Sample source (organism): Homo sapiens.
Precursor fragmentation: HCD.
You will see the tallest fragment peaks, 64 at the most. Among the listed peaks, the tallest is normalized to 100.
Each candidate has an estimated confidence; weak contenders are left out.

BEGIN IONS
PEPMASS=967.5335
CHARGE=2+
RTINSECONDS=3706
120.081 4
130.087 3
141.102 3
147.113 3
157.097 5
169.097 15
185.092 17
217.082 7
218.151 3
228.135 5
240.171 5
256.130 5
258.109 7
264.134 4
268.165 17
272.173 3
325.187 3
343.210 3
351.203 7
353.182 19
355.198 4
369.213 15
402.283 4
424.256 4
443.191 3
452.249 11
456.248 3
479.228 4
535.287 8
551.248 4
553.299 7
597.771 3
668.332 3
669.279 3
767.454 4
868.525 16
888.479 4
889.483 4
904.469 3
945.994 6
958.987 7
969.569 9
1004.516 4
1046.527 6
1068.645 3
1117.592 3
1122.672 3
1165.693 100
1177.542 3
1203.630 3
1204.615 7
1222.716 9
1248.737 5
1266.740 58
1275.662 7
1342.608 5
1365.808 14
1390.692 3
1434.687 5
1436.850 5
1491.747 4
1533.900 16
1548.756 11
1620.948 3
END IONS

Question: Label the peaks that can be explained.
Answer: 272.173 = y2; 343.210 = y3; 868.525 = y8; 969.569 = y9; 1068.645 = y10; 1165.693 = y11; 1266.740 = y12; 1365.808 = y13; 1436.850 = y14; 1533.900 = y15; 767.454 = y15++; 1620.948 = y16; 217.082 = b2; 668.332 = b7; 1248.737 = y12-H2O; 551.248 = b6-H2O; 141.102 = internal PA-CO; 157.097 = internal PS-CO; 169.097 = internal PA; 185.092 = internal PS; 256.130 = internal SPA; 268.165 = internal PAV; 353.182 = internal PSPA; 355.198 = internal SPAV; 369.213 = internal PAVT; 452.249 = internal PSPAV; 553.299 = internal PSPAVT

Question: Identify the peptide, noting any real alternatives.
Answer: SEPSPAVTPVTPTTLIAPR 99%

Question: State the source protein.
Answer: Sorting nexin-2 (SNX2, O60749), residues 94 to 112.

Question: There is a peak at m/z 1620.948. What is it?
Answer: m/z 1620.948, ion y16, the last 16 residues (SPAVTPVTPTTLIAPR), charge 1+.

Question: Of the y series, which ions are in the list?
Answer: y2, y3, y8, y9, y10, y11, y12, y13, y14, y15 and y16.